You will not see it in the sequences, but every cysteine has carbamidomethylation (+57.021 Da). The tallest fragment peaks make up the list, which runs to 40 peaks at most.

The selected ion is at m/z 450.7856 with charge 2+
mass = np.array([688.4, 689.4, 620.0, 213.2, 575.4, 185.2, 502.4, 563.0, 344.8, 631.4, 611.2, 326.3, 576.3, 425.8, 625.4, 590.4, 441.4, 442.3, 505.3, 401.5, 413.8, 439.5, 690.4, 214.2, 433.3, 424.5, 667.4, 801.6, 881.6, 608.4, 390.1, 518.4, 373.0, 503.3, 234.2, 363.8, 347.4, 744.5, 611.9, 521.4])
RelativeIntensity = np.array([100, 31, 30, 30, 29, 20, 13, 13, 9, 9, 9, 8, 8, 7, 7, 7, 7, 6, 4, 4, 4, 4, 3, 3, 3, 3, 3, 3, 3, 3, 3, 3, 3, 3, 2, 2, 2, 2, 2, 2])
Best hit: VLLGQGVSK
P(correct): 99%
Next best: -
Mods: none
Theoretical neutral mass: 899.5440 Da
Error: +14.0 ppm
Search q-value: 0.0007
Residues whose order the peaks leave open: Q5-V7, S8-K9
Ions assigned: 234.2: y2; 518.4: y5; 575.4: y6; 688.4: y7; 344.8: y7²⁺; 801.6: y8; 401.5: y8²⁺; 213.2: b2; 326.3: b3; 667.4: b7; 185.2: a2; 576.3: y6 isotope; 689.4: y7 isotope

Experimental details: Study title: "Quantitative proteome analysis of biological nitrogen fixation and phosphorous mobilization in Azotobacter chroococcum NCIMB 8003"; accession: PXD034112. Cells washed in phosphate buffer, sonicated, proteins precipitated with 2D Clean-Up kit, resuspended in urea buffer; label-free LC-MS/MS on Orbitrap Fusion. Sample conditions: organism: Azotobacter chroococcum; strain: NCIMB 8003; material: cells. Proteins were digested with trypsin. Mass spectrometer: Orbitrap Fusion. Fragmentation method: CID. Low-resolution MS/MS; allow 0.5 m/z on fragment masses.